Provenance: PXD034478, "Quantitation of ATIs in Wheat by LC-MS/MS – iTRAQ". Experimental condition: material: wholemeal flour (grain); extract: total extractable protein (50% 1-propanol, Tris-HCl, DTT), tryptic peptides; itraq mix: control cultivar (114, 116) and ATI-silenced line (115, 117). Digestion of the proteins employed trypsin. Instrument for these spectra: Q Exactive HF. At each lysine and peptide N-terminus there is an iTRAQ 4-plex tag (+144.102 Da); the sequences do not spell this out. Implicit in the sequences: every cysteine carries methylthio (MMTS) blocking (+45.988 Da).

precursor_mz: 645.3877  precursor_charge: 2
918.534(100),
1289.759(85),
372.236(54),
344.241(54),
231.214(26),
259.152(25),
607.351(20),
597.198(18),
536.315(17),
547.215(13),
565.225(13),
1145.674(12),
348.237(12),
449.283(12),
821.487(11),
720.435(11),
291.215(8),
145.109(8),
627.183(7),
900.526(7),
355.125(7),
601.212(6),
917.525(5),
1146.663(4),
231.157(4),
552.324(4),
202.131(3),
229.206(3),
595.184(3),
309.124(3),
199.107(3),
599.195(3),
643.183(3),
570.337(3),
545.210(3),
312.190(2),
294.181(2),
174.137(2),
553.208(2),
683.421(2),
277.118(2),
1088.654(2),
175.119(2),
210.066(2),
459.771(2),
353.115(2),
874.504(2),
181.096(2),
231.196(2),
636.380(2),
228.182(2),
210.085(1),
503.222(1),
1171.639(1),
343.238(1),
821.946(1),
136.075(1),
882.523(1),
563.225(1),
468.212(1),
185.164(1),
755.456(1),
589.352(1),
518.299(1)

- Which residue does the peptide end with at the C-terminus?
  Residue: lysine (K).

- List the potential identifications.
  GGIPTLASTGK
Estimated confidence: 0.99

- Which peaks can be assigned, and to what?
  y1 +K (291.215), y2 +G (348.237), y3 +T (449.283), y4 +S (536.315), y5 +A (607.351), y6 +L (720.435), y7 +T (821.487), y8 +P (918.534), y8(2+) (459.771), y10 +GI (1088.654), b1 +G (202.131), b2 +G (259.152), b3 +I (372.236), b5 +PT (570.337), b6 +L (683.421), y4-H2O (518.299), y8-H2O (900.526), b5-H2O (552.324), a1 (174.137), a2 (231.157), a3 (344.241), precursor-H2O(2+) (636.380), precursor (1289.759), int. PT-H2O (181.096), int. PT (199.107), int. IPT-H2O (294.181), int. IPT (312.190), tag ion (145.109)

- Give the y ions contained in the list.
  y1, y2, y3, y4, y5, y6, y7, y8 and y10.

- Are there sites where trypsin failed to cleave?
  No, none.

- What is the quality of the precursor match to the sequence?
  The computed m/z is 645.3870; the error is therefore +1.1 ppm.